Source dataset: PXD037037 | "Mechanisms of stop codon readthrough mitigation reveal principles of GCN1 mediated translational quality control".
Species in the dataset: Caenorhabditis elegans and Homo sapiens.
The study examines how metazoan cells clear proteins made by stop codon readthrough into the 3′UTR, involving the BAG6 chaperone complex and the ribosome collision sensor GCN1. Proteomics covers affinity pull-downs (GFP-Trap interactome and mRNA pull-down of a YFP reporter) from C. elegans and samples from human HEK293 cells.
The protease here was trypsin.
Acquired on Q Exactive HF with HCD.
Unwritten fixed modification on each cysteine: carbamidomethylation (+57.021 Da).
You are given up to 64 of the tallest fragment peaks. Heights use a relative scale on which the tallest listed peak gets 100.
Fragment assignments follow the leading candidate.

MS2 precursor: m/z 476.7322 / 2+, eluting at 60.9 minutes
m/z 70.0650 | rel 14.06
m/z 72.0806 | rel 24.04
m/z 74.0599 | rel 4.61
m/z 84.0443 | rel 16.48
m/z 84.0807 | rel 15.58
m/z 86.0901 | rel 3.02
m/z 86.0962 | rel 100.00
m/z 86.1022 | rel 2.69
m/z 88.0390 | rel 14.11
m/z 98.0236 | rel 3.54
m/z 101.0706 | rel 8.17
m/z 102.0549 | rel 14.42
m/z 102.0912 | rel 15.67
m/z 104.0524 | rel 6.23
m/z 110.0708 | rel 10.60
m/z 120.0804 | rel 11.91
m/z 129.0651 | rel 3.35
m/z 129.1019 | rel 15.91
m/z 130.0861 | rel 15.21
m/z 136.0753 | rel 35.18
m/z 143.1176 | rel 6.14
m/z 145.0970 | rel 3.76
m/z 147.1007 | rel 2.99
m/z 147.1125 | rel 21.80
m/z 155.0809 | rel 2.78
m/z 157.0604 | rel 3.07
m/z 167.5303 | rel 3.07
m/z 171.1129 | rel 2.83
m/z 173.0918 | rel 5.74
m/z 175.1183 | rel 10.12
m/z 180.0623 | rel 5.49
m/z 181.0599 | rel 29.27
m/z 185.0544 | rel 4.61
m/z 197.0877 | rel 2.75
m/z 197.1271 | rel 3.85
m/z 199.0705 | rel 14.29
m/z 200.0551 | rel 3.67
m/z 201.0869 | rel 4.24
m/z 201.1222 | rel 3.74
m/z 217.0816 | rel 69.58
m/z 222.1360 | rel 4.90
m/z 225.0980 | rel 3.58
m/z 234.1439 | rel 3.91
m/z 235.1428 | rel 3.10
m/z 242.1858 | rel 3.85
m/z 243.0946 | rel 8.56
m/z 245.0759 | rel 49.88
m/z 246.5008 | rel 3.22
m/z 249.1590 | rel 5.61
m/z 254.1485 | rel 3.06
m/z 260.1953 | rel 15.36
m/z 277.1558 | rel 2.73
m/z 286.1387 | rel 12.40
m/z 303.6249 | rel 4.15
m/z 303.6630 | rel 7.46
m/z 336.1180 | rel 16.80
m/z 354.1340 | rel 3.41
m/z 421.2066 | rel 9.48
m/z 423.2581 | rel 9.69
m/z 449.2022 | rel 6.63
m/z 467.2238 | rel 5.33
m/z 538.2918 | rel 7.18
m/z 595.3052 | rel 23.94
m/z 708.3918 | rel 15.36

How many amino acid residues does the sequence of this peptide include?
The peptide is 8 residues long.

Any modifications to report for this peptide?
None.

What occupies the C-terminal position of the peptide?
Lysine [K].

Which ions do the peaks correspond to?
147.1125 [y1+ +K], 260.1953 [y2+ +L], 423.2581 [y3+ +Y], 538.2918 [y4+ +D], 595.3052 [y5+ +G], 708.3918 [y6+ +L], 245.0759 [b2+ +DE], 129.1019 [y1-H2O+], 130.0861 [y1-NH3+], 242.1858 [y2-H2O+], 88.0390 [a1+], 217.0816 [a2+], 143.1176 [internal LG-CO], 171.1129 [internal LG], 249.1590 [internal YL-CO], 277.1558 [internal YL], 286.1387 [internal LGD], 336.1180 [internal GDY], 449.2022 [internal LGDY], 84.0443 [imm. E-H2O], 84.0807 [imm. K-NH3], 86.0962 [imm. L/I], 102.0549 [imm. E], 136.0753 [imm. Y]

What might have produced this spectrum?
DELGDYLK (firm, 99%)

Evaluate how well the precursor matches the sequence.
The theoretical m/z is 476.7347, which gives an error of -5.3 ppm.

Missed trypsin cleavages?
No, none.